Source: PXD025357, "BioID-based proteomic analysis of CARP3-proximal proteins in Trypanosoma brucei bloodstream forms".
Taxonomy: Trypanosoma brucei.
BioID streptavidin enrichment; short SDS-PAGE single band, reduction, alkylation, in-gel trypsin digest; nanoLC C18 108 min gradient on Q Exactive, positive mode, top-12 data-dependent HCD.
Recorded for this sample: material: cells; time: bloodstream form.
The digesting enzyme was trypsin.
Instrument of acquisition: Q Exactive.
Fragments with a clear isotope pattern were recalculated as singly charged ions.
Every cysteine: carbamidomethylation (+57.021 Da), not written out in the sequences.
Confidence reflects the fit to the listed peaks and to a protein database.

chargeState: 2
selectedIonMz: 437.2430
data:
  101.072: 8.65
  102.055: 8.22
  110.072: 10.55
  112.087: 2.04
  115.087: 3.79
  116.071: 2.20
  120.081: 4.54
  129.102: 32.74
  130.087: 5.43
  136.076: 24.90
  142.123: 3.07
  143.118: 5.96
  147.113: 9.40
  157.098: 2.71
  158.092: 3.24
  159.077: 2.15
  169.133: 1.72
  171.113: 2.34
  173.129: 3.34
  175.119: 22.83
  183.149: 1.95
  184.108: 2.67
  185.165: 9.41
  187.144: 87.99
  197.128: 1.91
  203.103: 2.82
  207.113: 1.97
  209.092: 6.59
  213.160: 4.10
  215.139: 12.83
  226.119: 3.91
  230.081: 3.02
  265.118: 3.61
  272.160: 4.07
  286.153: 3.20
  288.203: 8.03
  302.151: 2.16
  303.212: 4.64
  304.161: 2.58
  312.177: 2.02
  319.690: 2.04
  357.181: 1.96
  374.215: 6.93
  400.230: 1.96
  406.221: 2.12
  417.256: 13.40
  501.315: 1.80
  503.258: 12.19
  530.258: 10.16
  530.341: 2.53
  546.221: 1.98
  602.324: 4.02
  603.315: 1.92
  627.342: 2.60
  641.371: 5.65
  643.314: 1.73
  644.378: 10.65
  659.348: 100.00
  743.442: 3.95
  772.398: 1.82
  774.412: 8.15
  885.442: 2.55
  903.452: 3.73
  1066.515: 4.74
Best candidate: TIGVEAQR
Confidence in the match: 99%
Formula: C36H64N12O13
Calculated mass: 872.4716 Da
Precursor mass error: -0.2 ppm
Matched intensity: 60%
Backbone bonds with an ion: 5 of 7
Fragment annotation: Q immonium = 101.072 | E immonium = 102.055 | R-NH3 immonium = 112.087 | int(GV-CO) = 129.102 | int(IG-CO) = 143.118 | int(GV) = 157.098 | y1-NH3 = 158.092 | int(IG) = 171.113 | y1 = 175.119 | a2 = 187.144 | b2-H2O = 197.128 | b2 = 215.139 | b3 = 272.160 | y2-NH3 = 286.153 | y3 = 374.215 | y4 = 503.258 | y5 = 602.324 | y6 = 659.348